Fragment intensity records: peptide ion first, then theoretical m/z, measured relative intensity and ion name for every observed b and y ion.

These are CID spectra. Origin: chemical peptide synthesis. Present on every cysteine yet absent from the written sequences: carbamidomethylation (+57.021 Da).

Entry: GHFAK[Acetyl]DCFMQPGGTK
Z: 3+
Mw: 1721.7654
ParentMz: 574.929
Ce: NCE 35
n  Ion m/z  Int.  Ion
1  195.088  1  b2+
2  230.132  4  y5++
3  248.160  4  y2+
4  292.153  2  b5++
5  294.161  4  y6++
6  305.182  2  y3+
7  342.156  2  b3+
8  349.666  8  b6++
9  359.681  12  y7++
10  362.203  2  y4+
11  413.193  1  b4+
12  429.682  30  b7++
13  433.215  11  y8++
14  459.256  89  y5+
15  503.216  70  b8++
16  513.231  10  y9++
17  568.736  46  b9++
18  583.299  8  b5+
19  587.315  45  y6+
20  632.766  100  b10++
21  655.797  3  y11++
22  681.292  2  b11++
23  691.316  3  y12++
24  698.326  10  b6+
25  709.803  5  b12++
26  718.355  69  y7+
27  738.313  10  b13++
28  764.850  3  y13++
29  788.837  7  b14++
30  833.379  2  y14++
31  858.356  10  b7+
32  865.424  18  y8+
33  1005.425  13  b8+
34  1025.454  2  y9+
35  1136.465  4  b9+
36  1264.524  4  b10+
END

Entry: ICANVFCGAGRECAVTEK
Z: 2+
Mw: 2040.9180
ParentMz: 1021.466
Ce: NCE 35
n  Ion m/z  Int.  Ion
1  345.159  12  b3+
2  377.203  42  y3+
3  459.202  8  b4+
4  476.271  38  y4+
5  547.309  12  y5+
6  558.270  25  b5+
7  560.774  8  y10++
8  589.285  12  y11++
9  603.779  8  b11++
10  668.300  8  b12++
11  669.300  17  y12++
12  705.339  17  b6+
13  707.339  25  y6+
14  742.835  25  y13++
15  748.316  4  b13++
16  783.834  8  b14++
17  792.369  33  y14++
18  833.368  17  b15++
19  836.382  21  y7+
20  849.390  17  y15++
21  865.370  8  b7+
22  883.892  12  b16++
23  884.909  50  y16++
24  922.391  12  b8+
25  948.414  17  b17++
26  964.924  33  y17++
27  992.483  25  y8+
28  993.428  21  b9+
29  1049.504  42  y9+
30  1050.450  21  b10+
31  1177.563  50  y11+
32  1206.551  25  b11+
33  1335.593  29  b12+
34  1337.594  58  y12+
35  1484.662  92  y13+
36  1495.624  12  b13+
37  1566.661  33  b14+
38  1583.730  17  y14+
39  1665.729  100  b15+
40  1697.773  17  y15+
41  1766.777  21  b16+
42  1768.811  17  y16+
43  1895.820  12  b17+
END

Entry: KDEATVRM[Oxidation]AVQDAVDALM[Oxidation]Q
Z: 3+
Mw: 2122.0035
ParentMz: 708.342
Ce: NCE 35
n  Ion m/z  Int.  Ion
1  294.112  8  y2+
2  407.196  2  y3+
3  478.233  1  y4+
4  559.287  3  b10++
5  593.260  4  y5+
6  623.316  2  b11++
7  644.325  2  b6+
8  680.830  5  b12++
9  692.328  1  y6+
10  716.348  2  b13++
11  765.883  17  b14++
12  823.396  7  b15++
13  858.915  17  b16++
14  875.927  2  y16++
15  915.457  71  b17++
16  940.448  3  y17++
17  988.974  100  b18++
END

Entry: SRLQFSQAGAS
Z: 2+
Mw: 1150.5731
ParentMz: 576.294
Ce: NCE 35
n  Ion m/z  Int.  Ion
1  234.108  2  y3+
2  244.140  1  b2+
3  305.146  3  y4+
4  357.224  1  b3+
5  433.204  2  y5+
6  459.743  3  b8++
7  485.283  7  b4+
8  488.254  5  b9++
9  520.236  15  y6+
10  523.773  100  b10++
11  532.778  3  y10++
12  632.352  8  b5+
13  667.305  4  y7+
14  719.383  3  b6+
15  847.442  7  b7+
16  908.447  3  y9+
17  918.479  8  b8+
18  975.501  4  b9+
19  1046.538  1  b10+
END

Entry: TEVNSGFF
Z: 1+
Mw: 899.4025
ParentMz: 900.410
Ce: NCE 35
n  Ion m/z  Int.  Ion
1  313.155  2  y2+
2  330.166  3  b3+
3  444.209  8  b4+
4  457.208  2  y4+
5  531.241  8  b5+
6  571.251  32  y5+
7  588.262  13  b6+
8  670.320  23  y6+
9  735.331  100  b7+
END

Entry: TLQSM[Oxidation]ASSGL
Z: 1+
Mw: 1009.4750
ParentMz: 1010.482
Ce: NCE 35
n  Ion m/z  Int.  Ion
1  363.187  3  y4+
2  430.230  3  b4+
3  434.225  15  y5+
4  577.265  18  b5+
5  581.260  19  y6+
6  648.302  60  b6+
7  668.292  48  y7+
8  735.334  41  b7+
9  796.351  66  y8+
10  822.366  100  b8+
11  879.388  74  b9+
12  909.435  3  y9+
END

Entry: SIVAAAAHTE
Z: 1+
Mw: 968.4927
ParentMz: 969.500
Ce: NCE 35
n  Ion m/z  Int.  Ion
1  386.167  28  y3+
2  442.266  2  b5+
3  457.204  14  y4+
4  513.303  8  b6+
5  528.241  14  y5+
6  584.340  16  b7+
7  599.278  14  y6+
8  670.315  18  y7+
9  721.399  83  b8+
10  769.384  12  y8+
11  822.447  100  b9+
END

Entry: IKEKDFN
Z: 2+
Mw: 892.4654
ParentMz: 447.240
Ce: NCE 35
n  Ion m/z  Int.  Ion
1  242.186  31  b2+
2  280.129  8  y2+
3  371.229  18  b3+
4  381.213  10  b6++
5  390.698  57  y6++
6  395.156  8  y3+
7  499.324  4  b4+
8  523.251  8  y4+
9  614.351  25  b5+
10  652.294  100  y5+
11  761.419  8  b6+
12  780.389  10  y6+
END

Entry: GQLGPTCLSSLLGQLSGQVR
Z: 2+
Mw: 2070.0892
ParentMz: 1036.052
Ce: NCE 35
n  Ion m/z  Int.  Ion
1  356.193  2  b4+
2  402.246  4  y3+
3  453.246  2  b5+
4  459.267  19  y4+
5  535.819  2  y10++
6  546.299  28  y5+
7  554.293  2  b6+
8  579.336  8  y11++
9  622.852  3  y12++
10  659.383  30  y6+
11  679.394  12  y13++
12  714.324  5  b7+
13  759.409  4  y14++
14  787.442  15  y7+
15  809.933  16  y15++
16  827.408  14  b8+
17  844.464  100  y8+
18  858.459  16  y16++
19  886.970  38  y17++
20  914.440  13  b9+
21  943.512  57  y18++
22  957.548  46  y9+
23  1001.472  15  b10+
24  1007.541  32  y19++
25  1070.632  18  y10+
26  1114.556  9  b11+
27  1157.664  31  y11+
28  1227.640  30  b12+
29  1244.696  39  y12+
30  1284.662  6  b13+
31  1357.780  22  y13+
32  1412.720  20  b14+
33  1517.810  13  y14+
34  1525.804  20  b15+
35  1612.836  7  b16+
36  1669.858  3  b17+
37  1715.911  6  y16+
38  1772.932  6  y17+
39  1797.916  4  b18+
40  1896.985  14  b19+
END

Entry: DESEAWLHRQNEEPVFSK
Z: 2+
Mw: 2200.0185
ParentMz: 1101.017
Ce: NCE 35
n  Ion m/z  Int.  Ion
1  381.213  14  y3+
2  480.282  2  y4+
3  532.189  5  b5+
4  577.334  57  y5+
5  626.789  10  b10++
6  683.810  6  b11++
7  685.844  4  y11++
8  706.377  12  y6+
9  718.268  6  b6+
10  742.386  6  y12++
11  748.332  8  b12++
12  812.853  49  b13++
13  831.352  10  b7+
14  835.420  17  y7+
15  861.379  28  b14++
16  870.944  35  y14++
17  910.914  55  b15++
18  935.466  5  y15++
19  949.463  9  y8+
20  968.411  19  b8+
21  978.982  48  y16++
22  984.448  61  b16++
23  1027.964  39  b17++
24  1043.503  100  y17++
25  1077.521  8  y9+
26  1124.512  16  b9+
27  1233.622  32  y10+
28  1252.571  12  b10+
29  1366.613  14  b11+
30  1370.681  38  y11+
31  1483.765  17  y12+
32  1495.656  37  b12+
33  1624.699  95  b13+
34  1669.844  4  y13+
35  1721.751  2  b14+
36  1740.882  1  y14+
37  1820.820  13  b15+
38  1967.888  2  b16+
END

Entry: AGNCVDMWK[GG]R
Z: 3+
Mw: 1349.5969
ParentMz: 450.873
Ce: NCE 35
n  Ion m/z  Int.  Ion
1  129.066  1  b2+
2  175.119  15  y1+
3  209.132  1  y2++
4  243.109  5  b3+
5  302.172  9  y3++
6  367.692  26  y4++
7  403.139  6  b4+
8  417.257  19  y2+
9  425.205  11  y5++
10  474.740  11  y6++
11  502.208  7  b5+
12  554.755  52  y7++
13  588.750  12  b9++
14  603.336  100  y3+
15  611.776  36  y8++
16  617.235  22  b6+
17  640.287  22  y9++
18  734.377  3  y4+
19  748.275  3  b7+
20  849.404  2  y5+
END